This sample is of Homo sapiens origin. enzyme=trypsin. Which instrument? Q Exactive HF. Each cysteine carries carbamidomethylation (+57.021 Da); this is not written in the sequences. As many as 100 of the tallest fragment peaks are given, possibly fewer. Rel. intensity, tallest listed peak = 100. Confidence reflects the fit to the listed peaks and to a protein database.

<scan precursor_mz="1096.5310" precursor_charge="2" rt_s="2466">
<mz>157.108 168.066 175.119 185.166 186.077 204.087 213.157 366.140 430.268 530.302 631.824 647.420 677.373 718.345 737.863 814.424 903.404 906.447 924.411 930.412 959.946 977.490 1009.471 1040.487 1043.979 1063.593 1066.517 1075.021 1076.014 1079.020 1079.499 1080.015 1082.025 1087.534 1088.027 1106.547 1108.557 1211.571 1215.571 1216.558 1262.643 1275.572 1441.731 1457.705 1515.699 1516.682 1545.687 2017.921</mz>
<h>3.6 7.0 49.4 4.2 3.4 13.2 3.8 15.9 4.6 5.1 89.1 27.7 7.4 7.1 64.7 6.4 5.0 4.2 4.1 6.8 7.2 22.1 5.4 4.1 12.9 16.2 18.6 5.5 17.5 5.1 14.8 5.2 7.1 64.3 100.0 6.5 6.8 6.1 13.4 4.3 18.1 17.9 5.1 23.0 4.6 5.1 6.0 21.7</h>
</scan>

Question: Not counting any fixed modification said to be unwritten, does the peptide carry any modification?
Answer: No modification to report.

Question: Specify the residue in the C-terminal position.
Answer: The residue is arginine (R).

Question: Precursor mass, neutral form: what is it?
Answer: It is 2191.047 Da, since (m/z − 1.00728) × 2 gives that value.

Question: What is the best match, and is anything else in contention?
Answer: IVSSAMEPDREYHFGQAVR
Posterior probability: 99%

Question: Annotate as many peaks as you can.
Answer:
175.119  y1+ +R
530.302  y5+
677.373  y6+ +F
814.424  y7+ +H
977.490  y8+ +Y
1106.547  y9+ +E
1262.643  y10+ +R
631.824  y10++
737.863  y12++ +PD
213.157  b2+ +IV
718.345  b7+
930.412  b9+ +PD
1215.571  b11+ +RE
1515.699  b13+ +YH
924.411  b16++ +FGQ
959.946  b17++ +A
2017.921  b18+ +V
1009.471  b18++
157.108  y1-H2O+
1457.705  y12-NH3+
185.166  a2+
1087.534  p-H2O++
1088.027  p-NH3++

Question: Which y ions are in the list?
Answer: y1, y5, y6, y7, y8, y9, y10 and y12.

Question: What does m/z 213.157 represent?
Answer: m/z 213.157 is b2+: the first 2 residues (IV), charge 1+.